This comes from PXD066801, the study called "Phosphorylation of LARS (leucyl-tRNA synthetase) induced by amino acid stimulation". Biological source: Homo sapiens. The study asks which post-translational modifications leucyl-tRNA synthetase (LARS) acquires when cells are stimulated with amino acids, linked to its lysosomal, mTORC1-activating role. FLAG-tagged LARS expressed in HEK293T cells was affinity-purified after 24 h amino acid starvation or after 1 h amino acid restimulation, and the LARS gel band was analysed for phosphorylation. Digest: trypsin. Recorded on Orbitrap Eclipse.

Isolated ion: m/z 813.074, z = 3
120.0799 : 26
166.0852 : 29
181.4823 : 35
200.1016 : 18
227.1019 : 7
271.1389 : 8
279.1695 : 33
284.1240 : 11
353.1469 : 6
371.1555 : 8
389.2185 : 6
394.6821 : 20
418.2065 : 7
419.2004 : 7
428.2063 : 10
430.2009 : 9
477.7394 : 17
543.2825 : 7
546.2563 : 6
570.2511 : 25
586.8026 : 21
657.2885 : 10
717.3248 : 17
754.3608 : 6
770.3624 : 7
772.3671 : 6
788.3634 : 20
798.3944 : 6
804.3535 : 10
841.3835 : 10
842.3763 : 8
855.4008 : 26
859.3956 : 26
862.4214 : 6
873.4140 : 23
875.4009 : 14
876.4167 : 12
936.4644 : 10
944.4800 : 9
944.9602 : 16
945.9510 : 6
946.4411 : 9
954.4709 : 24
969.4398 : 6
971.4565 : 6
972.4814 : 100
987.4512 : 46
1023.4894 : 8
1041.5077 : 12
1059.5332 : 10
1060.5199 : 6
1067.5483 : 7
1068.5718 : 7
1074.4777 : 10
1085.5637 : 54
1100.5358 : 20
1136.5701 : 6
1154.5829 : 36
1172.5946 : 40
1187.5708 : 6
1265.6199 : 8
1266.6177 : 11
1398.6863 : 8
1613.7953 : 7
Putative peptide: LPSGLGC[+57.0215]STVLSPEGSAQFAAQIF (90%)
Elemental formula: C108H169N27O35S; Theoretical neutral mass: 2436.1995 Da; Explained intensity: 54%; Bonds covered: 9 of 23; Protein: Bifunctional phosphoribosylaminoimidazole carboxylase/phosphoribosylaminoimidazole succinocarboxamide synthetase (PAICS, P22234); Residues: 368-391; Organism: Homo sapiens; Precursor neutral mass: 2436.200 Da; Cleavage: one end was not made by the enzyme
What each peak is:
120.0799 : 26 (immonium F)
166.0852 : 29 (y1+)
181.4823 : 35 (n/a)
200.1016 : 18 (internal AQ)
227.1019 : 7 (internal PE)
271.1389 : 8 (internal AAQ)
279.1695 : 33 (y2+)
284.1240 : 11 (internal PEG)
353.1469 : 6 (n/a)
371.1555 : 8 (internal SPEG)
389.2185 : 6 (y3-H2O+)
394.6821 : 20 (n/a)
418.2065 : 7 (internal AQFA)
419.2004 : 7 (n/a)
428.2063 : 10 (n/a)
430.2009 : 9 (n/a)
477.7394 : 17 (n/a)
543.2825 : 7 (n/a)
546.2563 : 6 (n/a)
570.2511 : 25 (internal PEGSAQ)
586.8026 : 21 (n/a)
657.2885 : 10 (n/a)
717.3248 : 17 (n/a)
754.3608 : 6 (b8-H2O+)
770.3624 : 7 (n/a)
772.3671 : 6 (b8+)
788.3634 : 20 (n/a)
798.3944 : 6 (n/a)
804.3535 : 10 (n/a)
841.3835 : 10 (n/a)
842.3763 : 8 (n/a)
855.4008 : 26 (b9-H2O+)
859.3956 : 26 (n/a)
862.4214 : 6 (n/a)
873.4140 : 23 (b9+)
875.4009 : 14 (n/a)
876.4167 : 12 (n/a)
936.4644 : 10 (n/a)
944.4800 : 9 (a10+)
944.9602 : 16 (n/a)
945.9510 : 6 (n/a)
946.4411 : 9 (n/a)
954.4709 : 24 (b10-H2O+)
969.4398 : 6 (n/a)
971.4565 : 6 (n/a)
972.4814 : 100 (b10+)
987.4512 : 46 (n/a)
1023.4894 : 8 (n/a)
1041.5077 : 12 (n/a)
1059.5332 : 10 (n/a)
1060.5199 : 6 (n/a)
1067.5483 : 7 (b11-H2O+)
1068.5718 : 7 (n/a)
1074.4777 : 10 (n/a)
1085.5637 : 54 (b11+)
1100.5358 : 20 (n/a)
1136.5701 : 6 (n/a)
1154.5829 : 36 (b12-H2O+)
1172.5946 : 40 (b12+)
1187.5708 : 6 (n/a)
1265.6199 : 8 (y12+)
1266.6177 : 11 (y12+ isotope)
1398.6863 : 8 (b14+)
1613.7953 : 7 (b17+)